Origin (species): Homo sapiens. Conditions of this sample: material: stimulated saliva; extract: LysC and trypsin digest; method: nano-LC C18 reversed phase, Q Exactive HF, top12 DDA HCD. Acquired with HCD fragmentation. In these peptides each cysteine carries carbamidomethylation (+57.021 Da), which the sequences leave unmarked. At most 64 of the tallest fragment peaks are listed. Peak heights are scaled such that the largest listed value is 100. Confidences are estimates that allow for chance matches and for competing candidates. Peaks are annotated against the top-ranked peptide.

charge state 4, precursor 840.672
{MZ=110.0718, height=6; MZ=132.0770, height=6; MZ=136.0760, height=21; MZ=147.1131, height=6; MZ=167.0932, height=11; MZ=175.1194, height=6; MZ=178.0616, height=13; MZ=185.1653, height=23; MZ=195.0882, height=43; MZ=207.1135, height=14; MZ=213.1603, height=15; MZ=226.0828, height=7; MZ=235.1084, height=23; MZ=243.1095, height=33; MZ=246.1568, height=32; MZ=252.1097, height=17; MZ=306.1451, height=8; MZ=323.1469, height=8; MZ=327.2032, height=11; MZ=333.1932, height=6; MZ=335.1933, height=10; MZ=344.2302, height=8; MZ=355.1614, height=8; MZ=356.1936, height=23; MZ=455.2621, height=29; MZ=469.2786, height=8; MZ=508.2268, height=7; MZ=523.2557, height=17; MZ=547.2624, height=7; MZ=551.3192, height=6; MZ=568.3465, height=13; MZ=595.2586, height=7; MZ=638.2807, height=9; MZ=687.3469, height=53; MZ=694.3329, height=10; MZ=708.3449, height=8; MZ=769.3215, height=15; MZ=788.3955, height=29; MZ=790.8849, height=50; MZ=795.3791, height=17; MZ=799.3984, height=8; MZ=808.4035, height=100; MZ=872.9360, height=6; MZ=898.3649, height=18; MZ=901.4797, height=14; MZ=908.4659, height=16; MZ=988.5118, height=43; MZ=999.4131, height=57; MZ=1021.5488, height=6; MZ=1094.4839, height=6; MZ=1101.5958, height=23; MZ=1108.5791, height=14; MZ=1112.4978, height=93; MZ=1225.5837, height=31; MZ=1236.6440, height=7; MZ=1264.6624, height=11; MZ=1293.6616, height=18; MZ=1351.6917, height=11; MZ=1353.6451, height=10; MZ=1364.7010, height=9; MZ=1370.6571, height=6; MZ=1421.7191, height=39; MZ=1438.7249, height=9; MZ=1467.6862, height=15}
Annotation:
| m/z | ion |
|---|---|
| 687.3469 | y5 |
| 988.5118 | y8 |
| 788.3955 | y6 |
| 1101.5958 | y9 |
| 136.0760 | immonium Y |
| 901.4797 | y7 |
| 1264.6624 | y10 |
| 1351.6917 | y11 |
| 1438.7249 | y12 |
| 355.1614 | PEQ internal |
| 306.1451 | YAA internal |
| 147.1131 | y1 |
| 333.1932 | y2 |
Ranking:
1. [+43.0058]-TGVETTTPSKQSNNKYAASSYLSLTPEQWK	good
Modified residues: carbamylation on the N-terminus
Molecular formula: C146H227N39O52
Calculated mass: 3358.6317 Da
Backbone bonds with an ion: 10 of 29
Species: Homo sapiens
Precursor neutral mass: 3358.659 Da
Stretches of unproven order: T1-A18, P26-Q28